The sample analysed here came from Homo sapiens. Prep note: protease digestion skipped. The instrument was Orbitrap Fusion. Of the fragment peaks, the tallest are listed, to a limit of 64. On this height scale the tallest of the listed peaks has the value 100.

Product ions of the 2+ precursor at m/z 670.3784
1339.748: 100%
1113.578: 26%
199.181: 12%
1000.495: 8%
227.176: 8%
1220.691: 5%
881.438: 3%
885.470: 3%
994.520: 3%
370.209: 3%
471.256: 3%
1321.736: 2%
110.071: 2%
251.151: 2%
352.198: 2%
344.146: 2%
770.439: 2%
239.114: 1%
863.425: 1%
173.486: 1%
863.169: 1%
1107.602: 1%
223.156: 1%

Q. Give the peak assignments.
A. 370.209 y(3) +HLT, 471.256 y(4) +T, 770.439 y(7) +VSL, 885.470 y(8) +D, 1000.495 y(9) +D, 1113.578 y(10) +L, 227.176 b(2) +LI, 1107.602 b(10), 1220.691 b(11) +L, 352.198 y(3)-H2O, 199.181 a(2), 1339.748 parent, 344.146 internal LDD, 110.071 imm H

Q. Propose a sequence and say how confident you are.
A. LILDDVSLTHLT (confident)

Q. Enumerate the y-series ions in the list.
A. y3, y4, y7, y8, y9 and y10.

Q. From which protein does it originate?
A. Prohibitin 1 (PHB1, P35232), residues 163 to 174.

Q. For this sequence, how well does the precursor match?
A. The theoretical value, m/z 670.3770, yields a relative error of +2.1 ppm.

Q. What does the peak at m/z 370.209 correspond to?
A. m/z 370.209, ion y(3), the last 3 residues (HLT), charge 1+.